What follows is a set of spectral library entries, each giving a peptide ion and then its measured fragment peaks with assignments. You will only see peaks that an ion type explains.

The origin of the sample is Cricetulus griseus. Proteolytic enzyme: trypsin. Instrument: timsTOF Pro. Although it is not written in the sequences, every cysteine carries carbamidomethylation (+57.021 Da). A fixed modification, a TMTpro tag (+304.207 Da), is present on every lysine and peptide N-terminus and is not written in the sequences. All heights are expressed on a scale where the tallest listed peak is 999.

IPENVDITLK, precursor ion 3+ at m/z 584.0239
305.214 152 tag ion
390.303 307 a1
418.297 999 b1
451.317 432 y1
564.400 457 y2
644.393 366 b3
665.452 329 y3
730.441 135 a4
758.439 536 b4
857.503 87 b5
972.526 213 b6
P(correct): 99%

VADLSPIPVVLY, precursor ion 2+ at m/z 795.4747
136.074 135 imm. Y
296.197 154 int PVV
404.288 99 b1
407.266 52 int PIPV
409.282 32 int IPVV
475.321 93 b2
590.351 428 b3
703.427 265 b4
762.466 30 a5
772.452 638 b5-18
790.462 999 b5
887.517 140 b6
972.606 226 a7
1000.599 883 b7
1097.640 217 b8
P(correct): 95%

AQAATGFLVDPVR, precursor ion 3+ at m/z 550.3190
120.082 999 imm. F
158.092 147 y1-17
175.119 169 y1
348.259 35 a1
371.240 230 y3
376.252 122 b1
486.266 74 y4
504.310 291 b2
575.349 182 b3
585.333 73 y5
646.385 76 b4
698.416 68 y6
804.456 60 b6
902.520 31 y8
P(correct): 99%